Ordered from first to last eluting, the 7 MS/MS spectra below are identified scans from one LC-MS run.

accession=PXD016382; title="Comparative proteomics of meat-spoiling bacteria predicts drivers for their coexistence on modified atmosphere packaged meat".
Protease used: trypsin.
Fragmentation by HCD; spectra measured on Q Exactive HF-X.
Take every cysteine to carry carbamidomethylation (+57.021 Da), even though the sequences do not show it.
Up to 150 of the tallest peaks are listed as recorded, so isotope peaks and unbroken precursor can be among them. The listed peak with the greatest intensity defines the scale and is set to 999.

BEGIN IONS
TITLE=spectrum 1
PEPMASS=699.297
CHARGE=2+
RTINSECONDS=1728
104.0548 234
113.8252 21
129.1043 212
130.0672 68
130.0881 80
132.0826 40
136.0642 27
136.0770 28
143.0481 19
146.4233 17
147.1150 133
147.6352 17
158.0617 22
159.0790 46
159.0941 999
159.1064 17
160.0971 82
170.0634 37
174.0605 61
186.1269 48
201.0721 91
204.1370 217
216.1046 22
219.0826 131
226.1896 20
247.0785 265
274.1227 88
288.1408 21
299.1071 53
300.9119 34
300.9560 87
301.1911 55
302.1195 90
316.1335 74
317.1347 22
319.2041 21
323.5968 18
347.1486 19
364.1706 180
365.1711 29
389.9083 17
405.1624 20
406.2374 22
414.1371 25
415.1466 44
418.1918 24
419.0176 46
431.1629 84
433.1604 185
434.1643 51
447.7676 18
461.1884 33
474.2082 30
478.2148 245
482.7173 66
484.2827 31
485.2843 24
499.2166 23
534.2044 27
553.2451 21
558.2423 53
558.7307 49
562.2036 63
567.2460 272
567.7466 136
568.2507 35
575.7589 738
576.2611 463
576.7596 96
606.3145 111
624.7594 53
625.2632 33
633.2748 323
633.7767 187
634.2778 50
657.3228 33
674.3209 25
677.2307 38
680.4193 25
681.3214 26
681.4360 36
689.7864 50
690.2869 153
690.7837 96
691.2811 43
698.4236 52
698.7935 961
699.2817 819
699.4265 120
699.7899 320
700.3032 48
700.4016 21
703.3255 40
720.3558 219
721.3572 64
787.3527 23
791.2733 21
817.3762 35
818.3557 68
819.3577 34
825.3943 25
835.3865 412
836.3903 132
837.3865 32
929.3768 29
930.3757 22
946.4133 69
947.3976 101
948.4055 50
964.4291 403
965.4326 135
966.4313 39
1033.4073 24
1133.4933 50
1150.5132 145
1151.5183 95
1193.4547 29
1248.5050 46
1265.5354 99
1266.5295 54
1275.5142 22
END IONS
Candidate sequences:
1) MDWEDNKNCGK selected as M+1 (99%)
Theoretical neutral mass: 1395.5547 Da
Backbone bonds with an ion: 10 of 10
Explained peaks:
147.1150	y1
204.1370	y2
364.1706	y3
478.2148	y4
606.3145	y5
720.3558	y6
835.3865	y7
418.1918	y7^2+
964.4291	y8
482.7173	y8^2+
1150.5132	y9
575.7589	y9^2+
1265.5354	y10
633.2748	y10^2+
247.0785	b2
433.1604	b3
562.2036	b4
677.2307	b5
791.2733	b6
1033.4073	b8
1193.4547	b9
129.1043	y1-H2O
130.0881	y1-NH3
186.1269	y2-H2O
347.1486	y3-NH3
461.1884	y4-NH3
703.3255	y6-NH3
817.3762	y7-H2O
818.3557	y7-NH3
946.4133	y8-H2O
947.3976	y8-NH3
474.2082	y8-NH3^2+
1133.4933	y9-NH3
567.2460	y9-NH3^2+
1248.5050	y10-NH3
624.7594	y10-NH3^2+
415.1466	b3-H2O
219.0826	a2
405.1624	a3
689.7864	p-H2O^2+
690.2869	p-NH3^2+
698.7935	p^2+
274.1227	DW-CO internal
288.1408	WE-CO internal
302.1195	DW internal
316.1335	WE internal
431.1629	DWE internal
104.0548	immonium M
159.0941	immonium W
160.0971	immonium W isotope
317.1347	WE internal isotope
365.1711	y3 isotope
434.1643	b3 isotope
567.7466	y9-NH3^2+ isotope
568.2507	y9-NH3^2+ 2nd isotope
576.2611	y9^2+ isotope
576.7596	y9^2+ 2nd isotope
625.2632	y10-NH3^2+ isotope
633.7767	y10^2+ isotope
634.2778	y10^2+ 2nd isotope
690.7837	p-NH3^2+ isotope
691.2811	p-NH3^2+ 2nd isotope
721.3572	y6 isotope
819.3577	y7-NH3 isotope
836.3903	y7 isotope
837.3865	y7 2nd isotope
948.4055	y8-NH3 isotope
965.4326	y8 isotope
966.4313	y8 2nd isotope
1151.5183	y9 isotope
1266.5295	y10 isotope

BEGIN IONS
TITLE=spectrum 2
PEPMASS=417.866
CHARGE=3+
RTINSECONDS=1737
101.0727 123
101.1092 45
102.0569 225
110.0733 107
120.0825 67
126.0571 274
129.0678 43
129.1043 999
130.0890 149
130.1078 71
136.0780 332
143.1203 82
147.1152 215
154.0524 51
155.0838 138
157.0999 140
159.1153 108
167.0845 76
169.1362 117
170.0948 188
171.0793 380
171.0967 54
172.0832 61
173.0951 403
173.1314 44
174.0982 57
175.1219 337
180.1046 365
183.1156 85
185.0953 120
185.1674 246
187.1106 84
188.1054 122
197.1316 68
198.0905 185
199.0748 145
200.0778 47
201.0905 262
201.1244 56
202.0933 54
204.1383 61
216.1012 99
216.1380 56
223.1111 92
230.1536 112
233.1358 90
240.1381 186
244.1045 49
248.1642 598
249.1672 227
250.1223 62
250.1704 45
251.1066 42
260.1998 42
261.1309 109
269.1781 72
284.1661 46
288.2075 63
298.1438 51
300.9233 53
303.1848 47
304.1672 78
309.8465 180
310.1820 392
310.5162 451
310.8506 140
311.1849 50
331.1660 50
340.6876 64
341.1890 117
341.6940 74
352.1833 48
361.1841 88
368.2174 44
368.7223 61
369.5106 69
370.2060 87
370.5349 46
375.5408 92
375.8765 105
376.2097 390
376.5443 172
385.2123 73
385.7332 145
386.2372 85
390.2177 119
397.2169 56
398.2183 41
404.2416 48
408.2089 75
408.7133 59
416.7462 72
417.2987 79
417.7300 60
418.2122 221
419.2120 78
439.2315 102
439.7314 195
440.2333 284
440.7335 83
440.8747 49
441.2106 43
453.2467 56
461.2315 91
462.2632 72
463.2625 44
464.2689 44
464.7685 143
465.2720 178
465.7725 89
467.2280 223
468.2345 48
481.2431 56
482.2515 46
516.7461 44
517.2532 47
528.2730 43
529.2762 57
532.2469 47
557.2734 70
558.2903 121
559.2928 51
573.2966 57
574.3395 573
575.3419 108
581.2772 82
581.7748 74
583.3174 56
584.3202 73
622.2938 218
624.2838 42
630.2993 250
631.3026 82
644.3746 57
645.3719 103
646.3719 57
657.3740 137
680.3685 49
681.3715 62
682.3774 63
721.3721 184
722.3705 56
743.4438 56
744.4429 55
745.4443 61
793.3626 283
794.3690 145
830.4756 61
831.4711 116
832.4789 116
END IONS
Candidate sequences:
1) AEEKYYYER selected as M+1 (95%)
Theoretical neutral mass: 1249.5615 Da
Backbone bonds with an ion: 7 of 8
Explained peaks:
175.1219	y1
304.1672	y2
467.2280	y3
630.2993	y4
793.3626	y5
461.2315	y6^2+
201.0905	b2
516.7461	y7-H2O^2+
581.2772	y8-H2O^2+
173.0951	a2
101.1092	immonium K
102.0569	immonium E
136.0780	immonium Y
174.0982	a2 isotope
202.0933	b2 isotope
468.2345	y3 isotope
581.7748	y8-H2O^2+ isotope
631.3026	y4 isotope
794.3690	y5 isotope

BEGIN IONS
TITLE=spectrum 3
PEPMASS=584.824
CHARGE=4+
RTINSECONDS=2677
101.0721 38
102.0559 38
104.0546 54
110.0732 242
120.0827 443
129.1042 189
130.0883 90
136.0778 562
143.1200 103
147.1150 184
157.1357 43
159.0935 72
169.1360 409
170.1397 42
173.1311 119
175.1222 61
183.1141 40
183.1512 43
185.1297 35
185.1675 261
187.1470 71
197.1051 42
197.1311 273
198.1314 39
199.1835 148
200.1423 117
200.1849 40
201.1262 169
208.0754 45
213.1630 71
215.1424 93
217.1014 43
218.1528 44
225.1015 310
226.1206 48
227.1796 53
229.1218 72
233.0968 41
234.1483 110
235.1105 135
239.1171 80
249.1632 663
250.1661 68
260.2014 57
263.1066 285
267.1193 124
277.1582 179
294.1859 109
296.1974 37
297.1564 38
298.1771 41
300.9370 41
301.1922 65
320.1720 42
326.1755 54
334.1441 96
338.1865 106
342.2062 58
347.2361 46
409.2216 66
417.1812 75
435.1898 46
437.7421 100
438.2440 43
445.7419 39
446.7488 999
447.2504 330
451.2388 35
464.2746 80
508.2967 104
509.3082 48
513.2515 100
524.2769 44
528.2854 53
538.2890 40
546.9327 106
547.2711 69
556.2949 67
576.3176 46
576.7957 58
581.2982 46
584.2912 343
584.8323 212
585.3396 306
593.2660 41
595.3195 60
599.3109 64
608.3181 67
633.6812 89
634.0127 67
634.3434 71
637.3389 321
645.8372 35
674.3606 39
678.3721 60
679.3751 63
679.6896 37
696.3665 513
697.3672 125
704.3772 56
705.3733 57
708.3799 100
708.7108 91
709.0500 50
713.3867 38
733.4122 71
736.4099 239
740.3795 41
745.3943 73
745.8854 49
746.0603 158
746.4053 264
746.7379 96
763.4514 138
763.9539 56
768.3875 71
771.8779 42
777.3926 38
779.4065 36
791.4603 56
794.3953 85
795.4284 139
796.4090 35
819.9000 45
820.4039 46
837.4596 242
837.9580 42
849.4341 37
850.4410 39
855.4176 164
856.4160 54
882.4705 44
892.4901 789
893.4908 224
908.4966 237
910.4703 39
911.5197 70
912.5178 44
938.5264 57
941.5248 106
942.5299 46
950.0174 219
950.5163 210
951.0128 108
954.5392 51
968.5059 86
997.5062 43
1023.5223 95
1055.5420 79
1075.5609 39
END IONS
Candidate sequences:
1) VLSHPQALAQSQHFLTTEISK selected as M+1 (95%)
Theoretical neutral mass: 2334.2332 Da
Backbone bonds with an ion: 13 of 20
Explained peaks:
147.1150	y1
234.1483	y2
347.2361	y3
678.3721	y6
791.4603	y7
938.5264	y8
645.8372	y11^2+
745.3943	y13^2+
837.4596	y15^2+
950.0174	y17^2+
633.6812	y17^3+
679.3751	y18^3+
708.3799	y19^3+
213.1630	b2
733.4122	b7
129.1042	y1-H2O
130.0883	y1-NH3
637.3389	y11-NH3^2+
892.4901	y16-H2O^2+
185.1675	a2
101.0721	immonium Q
102.0559	immonium E
110.0732	immonium H
120.0827	immonium F
634.0127	y17^3+ isotope
634.3434	y17^3+ 2nd isotope
708.7108	y19^3+ isotope
709.0500	y19^3+ 2nd isotope
837.9580	y15^2+ isotope
950.5163	y17^2+ isotope
951.0128	y17^2+ 2nd isotope

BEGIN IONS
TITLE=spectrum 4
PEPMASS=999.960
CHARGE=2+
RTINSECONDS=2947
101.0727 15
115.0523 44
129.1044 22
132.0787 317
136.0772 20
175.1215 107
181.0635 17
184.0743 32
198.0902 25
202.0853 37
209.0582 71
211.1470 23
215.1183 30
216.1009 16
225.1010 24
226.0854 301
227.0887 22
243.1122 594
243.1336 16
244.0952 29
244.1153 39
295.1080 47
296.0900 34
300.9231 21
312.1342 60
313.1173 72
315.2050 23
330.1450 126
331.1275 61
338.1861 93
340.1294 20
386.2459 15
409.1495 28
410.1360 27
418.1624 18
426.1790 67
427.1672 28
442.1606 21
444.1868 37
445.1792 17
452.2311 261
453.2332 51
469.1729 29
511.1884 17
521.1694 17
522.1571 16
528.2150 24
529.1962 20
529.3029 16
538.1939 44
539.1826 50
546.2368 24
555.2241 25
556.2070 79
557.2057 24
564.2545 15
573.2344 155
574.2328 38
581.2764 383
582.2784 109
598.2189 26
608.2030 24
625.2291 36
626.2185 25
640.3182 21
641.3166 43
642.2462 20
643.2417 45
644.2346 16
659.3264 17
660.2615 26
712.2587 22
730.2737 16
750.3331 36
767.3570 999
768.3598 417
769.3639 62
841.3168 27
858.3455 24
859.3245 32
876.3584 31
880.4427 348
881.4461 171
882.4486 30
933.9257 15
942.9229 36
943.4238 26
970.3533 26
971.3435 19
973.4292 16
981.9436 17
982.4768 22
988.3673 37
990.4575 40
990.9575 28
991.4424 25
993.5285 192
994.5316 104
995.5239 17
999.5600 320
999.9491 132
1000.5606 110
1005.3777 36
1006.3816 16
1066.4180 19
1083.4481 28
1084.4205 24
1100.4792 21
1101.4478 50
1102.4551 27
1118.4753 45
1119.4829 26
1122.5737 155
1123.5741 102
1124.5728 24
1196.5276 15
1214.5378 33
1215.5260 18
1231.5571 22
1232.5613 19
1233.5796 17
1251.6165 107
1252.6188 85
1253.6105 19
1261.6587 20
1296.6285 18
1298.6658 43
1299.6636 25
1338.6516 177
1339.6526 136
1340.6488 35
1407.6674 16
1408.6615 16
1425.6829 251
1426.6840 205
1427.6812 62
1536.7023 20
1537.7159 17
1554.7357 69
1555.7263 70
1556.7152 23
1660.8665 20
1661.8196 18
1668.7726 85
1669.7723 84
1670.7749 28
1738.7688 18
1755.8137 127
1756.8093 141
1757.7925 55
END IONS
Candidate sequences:
1) NQSNESSEELIWENYR selected as M+1 (99%)
Theoretical neutral mass: 1996.8763 Da
Backbone bonds with an ion: 14 of 15
Explained peaks:
175.1215	y1
338.1861	y2
452.2311	y3
581.2764	y4
767.3570	y5
880.4427	y6
993.5285	y7
1122.5737	y8
1251.6165	y9
1338.6516	y10
1425.6829	y11
1554.7357	y12
1668.7726	y13
1755.8137	y14
243.1122	b2
330.1450	b3
444.1868	b4
573.2344	b5
660.2615	b6
1118.4753	b10
1231.5571	b11
564.2545	y4-NH3
750.3331	y5-NH3
1407.6674	y11-H2O
1408.6615	y11-NH3
1738.7688	y14-NH3
933.9257	y15-NH3^2+
225.1010	b2-H2O
226.0854	b2-NH3
312.1342	b3-H2O
313.1173	b3-NH3
426.1790	b4-H2O
427.1672	b4-NH3
555.2241	b5-H2O
556.2070	b5-NH3
643.2417	b6-NH3
730.2737	b7-NH3
859.3245	b8-NH3
988.3673	b9-NH3
1101.4478	b10-NH3
1214.5378	b11-NH3
215.1183	a2
990.4575	p-H2O^2+
184.0743	SN-H2O internal
198.0902	QS-H2O internal
202.0853	SN internal
216.1009	QS internal
244.0952	NE internal
331.1275	SNE internal
418.1624	SNES internal
101.0727	immonium Q
136.0772	immonium Y
227.0887	b2-NH3 isotope
244.1153	b2 isotope
453.2332	y3 isotope
557.2057	b5-NH3 isotope
574.2328	b5 isotope
582.2784	y4 isotope
768.3598	y5 isotope
769.3639	y5 2nd isotope
881.4461	y6 isotope
882.4486	y6 2nd isotope
990.9575	p-H2O^2+ isotope
994.5316	y7 isotope
1102.4551	b10-NH3 isotope
1119.4829	b10 isotope
1123.5741	y8 isotope
1124.5728	y8 2nd isotope
1232.5613	b11 isotope
1252.6188	y9 isotope
1339.6526	y10 isotope
1340.6488	y10 2nd isotope
1426.6840	y11 isotope
1427.6812	y11 2nd isotope
1555.7263	y12 isotope
1669.7723	y13 isotope
1670.7749	y13 2nd isotope
1756.8093	y14 isotope

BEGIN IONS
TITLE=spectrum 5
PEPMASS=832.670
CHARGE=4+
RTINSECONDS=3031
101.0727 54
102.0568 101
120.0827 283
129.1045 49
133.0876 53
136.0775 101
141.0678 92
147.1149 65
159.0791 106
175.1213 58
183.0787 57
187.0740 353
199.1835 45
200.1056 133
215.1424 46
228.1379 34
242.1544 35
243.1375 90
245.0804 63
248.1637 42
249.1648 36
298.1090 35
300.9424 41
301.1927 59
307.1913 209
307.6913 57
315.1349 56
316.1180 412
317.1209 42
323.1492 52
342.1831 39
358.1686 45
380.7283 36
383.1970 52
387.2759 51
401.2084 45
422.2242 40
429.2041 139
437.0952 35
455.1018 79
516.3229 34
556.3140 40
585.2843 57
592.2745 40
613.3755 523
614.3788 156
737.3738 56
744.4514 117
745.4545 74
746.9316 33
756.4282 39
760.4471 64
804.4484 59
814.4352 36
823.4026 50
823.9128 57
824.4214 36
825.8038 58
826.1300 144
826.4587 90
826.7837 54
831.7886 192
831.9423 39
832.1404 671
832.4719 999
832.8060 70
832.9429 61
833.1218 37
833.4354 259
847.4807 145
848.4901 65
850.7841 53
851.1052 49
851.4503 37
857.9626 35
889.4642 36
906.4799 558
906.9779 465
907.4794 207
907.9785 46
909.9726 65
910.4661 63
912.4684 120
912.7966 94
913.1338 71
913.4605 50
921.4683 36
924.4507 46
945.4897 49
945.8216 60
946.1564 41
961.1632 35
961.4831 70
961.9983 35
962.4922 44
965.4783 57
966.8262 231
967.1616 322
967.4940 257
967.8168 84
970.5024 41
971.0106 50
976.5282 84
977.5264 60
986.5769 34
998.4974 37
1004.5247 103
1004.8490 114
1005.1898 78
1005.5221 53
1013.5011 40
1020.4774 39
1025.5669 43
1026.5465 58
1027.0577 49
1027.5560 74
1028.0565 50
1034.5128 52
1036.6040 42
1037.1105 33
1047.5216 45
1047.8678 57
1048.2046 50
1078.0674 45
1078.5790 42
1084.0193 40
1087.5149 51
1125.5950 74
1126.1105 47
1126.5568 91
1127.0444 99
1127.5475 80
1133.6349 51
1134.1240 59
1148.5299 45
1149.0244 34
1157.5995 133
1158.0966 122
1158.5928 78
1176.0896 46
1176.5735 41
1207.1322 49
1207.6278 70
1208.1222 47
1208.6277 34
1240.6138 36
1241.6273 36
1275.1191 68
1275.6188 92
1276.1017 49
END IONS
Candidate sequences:
1) ADELYANHVGGM[Oxidation]LQPPRQEEVESFPELVR selected as M+1 (90%)
2) ADELYAN[Deamidated]HVGGM[Oxidation]LQPPRQEEVESFPELVR (10%)
The 1 Da shift has two readings: isotope or deamidation.
Theoretical neutral mass: 3325.6037 Da
Backbone bonds with an ion: 17 of 28
Explained peaks, assuming the first:
175.1213	y1
387.2759	y3
516.3229	y4
613.3755	y5
307.1913	y5^2+
760.4471	y6
380.7283	y6^2+
847.4807	y7
976.5282	y8
857.9626	y14^2+
906.4799	y15^2+
970.5024	y16^2+
1157.5995	y20^2+
1207.1322	y21^2+
850.7841	y22^3+
912.4684	y24^3+
966.8262	y25^3+
1004.5247	y26^3+
187.0740	b2
316.1180	b3
429.2041	b4
592.2745	b5
961.9983	y16-NH3^2+
1125.5950	y20-CH4SO^2+
298.1090	b3-H2O
924.4507	b17-H2O^2+
1275.1191	b23-H2O^2+
159.0791	a2
401.2084	a4
215.1424	EL-CO internal
242.1544	LQ internal
243.1375	EL internal
245.0804	DE internal
323.1492	ANH internal
358.1686	DEL internal
101.0727	immonium Q
102.0568	immonium E
120.0827	immonium F
136.0775	immonium Y
307.6913	y5^2+ isotope
317.1209	b3 isotope
614.3788	y5 isotope
848.4901	y7 isotope
906.9779	y15^2+ isotope
907.4794	y15^2+ 2nd isotope
907.9785	y15^2+ 3rd isotope
912.7966	y24^3+ isotope
913.1338	y24^3+ 2nd isotope
913.4605	y24^3+ 3rd isotope
962.4922	y16-NH3^2+ isotope
967.1616	y25^3+ isotope
967.4940	y25^3+ 2nd isotope
971.0106	y16^2+ isotope
977.5264	y8 isotope
1158.0966	y20^2+ isotope
1158.5928	y20^2+ 2nd isotope
1207.6278	y21^2+ isotope
1208.1222	y21^2+ 2nd isotope
1208.6277	y21^2+ 3rd isotope
1275.6188	b23-H2O^2+ isotope

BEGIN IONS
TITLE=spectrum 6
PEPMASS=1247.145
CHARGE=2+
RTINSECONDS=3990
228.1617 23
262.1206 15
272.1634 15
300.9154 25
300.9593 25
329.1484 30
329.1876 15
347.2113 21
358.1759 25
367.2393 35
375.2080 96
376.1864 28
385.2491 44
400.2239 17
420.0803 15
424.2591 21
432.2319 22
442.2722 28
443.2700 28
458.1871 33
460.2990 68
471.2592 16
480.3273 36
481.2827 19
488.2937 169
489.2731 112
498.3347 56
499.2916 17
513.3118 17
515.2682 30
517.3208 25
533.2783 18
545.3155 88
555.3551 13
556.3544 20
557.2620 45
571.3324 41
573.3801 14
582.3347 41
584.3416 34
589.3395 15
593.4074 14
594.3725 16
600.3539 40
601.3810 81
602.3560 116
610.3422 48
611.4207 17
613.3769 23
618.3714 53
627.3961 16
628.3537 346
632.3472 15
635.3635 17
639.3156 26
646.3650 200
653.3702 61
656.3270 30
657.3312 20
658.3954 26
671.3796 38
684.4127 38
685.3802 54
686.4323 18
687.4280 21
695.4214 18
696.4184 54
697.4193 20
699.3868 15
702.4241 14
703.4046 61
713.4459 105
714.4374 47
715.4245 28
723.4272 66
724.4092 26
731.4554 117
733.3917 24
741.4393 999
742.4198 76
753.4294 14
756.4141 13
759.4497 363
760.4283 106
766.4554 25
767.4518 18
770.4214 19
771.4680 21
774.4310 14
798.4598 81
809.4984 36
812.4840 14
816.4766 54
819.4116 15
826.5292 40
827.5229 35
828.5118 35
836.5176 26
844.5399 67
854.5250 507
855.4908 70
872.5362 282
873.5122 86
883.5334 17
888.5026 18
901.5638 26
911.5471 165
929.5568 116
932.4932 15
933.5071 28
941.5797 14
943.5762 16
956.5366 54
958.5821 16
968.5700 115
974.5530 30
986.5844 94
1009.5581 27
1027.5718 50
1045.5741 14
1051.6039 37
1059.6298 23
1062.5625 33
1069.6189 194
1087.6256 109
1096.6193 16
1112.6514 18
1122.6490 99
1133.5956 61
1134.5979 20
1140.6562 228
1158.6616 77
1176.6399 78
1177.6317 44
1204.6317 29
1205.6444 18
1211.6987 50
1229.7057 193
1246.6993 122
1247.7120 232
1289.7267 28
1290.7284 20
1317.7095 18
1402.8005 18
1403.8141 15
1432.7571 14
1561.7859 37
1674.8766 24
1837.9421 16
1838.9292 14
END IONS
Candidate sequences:
1) NDVEVVYLEDLAAESLTSQELR (90%)
Theoretical neutral mass: 2492.2282 Da
Backbone bonds with an ion: 15 of 21
Explained peaks:
545.3155	y4
632.3472	y5
733.3917	y6
933.5071	y8
1062.5625	y9
1133.5956	y10
1204.6317	y11
1317.7095	y12
1432.7571	y13
1561.7859	y14
1674.8766	y15
1837.9421	y16
329.1484	b3
458.1871	b4
557.2620	b5
656.3270	b6
819.4116	b7
932.4932	b8
400.2239	y3-NH3
639.3156	b6-NH3
657.3312	b6 isotope
1134.5979	y10 isotope
1205.6444	y11 isotope

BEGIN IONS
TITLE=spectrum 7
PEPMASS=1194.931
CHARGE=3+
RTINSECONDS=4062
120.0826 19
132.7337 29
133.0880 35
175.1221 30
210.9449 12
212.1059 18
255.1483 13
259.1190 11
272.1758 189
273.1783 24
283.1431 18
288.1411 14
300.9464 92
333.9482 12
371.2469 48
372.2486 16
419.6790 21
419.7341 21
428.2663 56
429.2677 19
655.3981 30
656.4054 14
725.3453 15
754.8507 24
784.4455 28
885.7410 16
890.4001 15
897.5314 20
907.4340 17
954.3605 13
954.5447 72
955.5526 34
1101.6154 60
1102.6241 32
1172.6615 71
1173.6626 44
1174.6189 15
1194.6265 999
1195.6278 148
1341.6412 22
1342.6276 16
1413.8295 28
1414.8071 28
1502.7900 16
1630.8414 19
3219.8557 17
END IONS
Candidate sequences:
1) MVGMVFQNPDNQFVGSTVQDDVAFGLENIGVPR selected as M+2 (85%)
Theoretical neutral mass: 3579.7126 Da
Backbone bonds with an ion: 13 of 32
Explained peaks:
175.1221	y1
272.1758	y2
371.2469	y3
428.2663	y4
655.3981	y6
784.4455	y7
897.5314	y8
954.5447	y9
1101.6154	y10
1172.6615	y11
1174.6189	y22^2+
288.1411	b3
907.4340	b8
255.1483	y2-NH3
890.4001	b8-NH3
212.1059	NP internal
120.0826	immonium F
273.1783	y2 isotope
372.2486	y3 isotope
429.2677	y4 isotope
656.4054	y6 isotope
955.5526	y9 isotope
1102.6241	y10 isotope
1173.6626	y11 isotope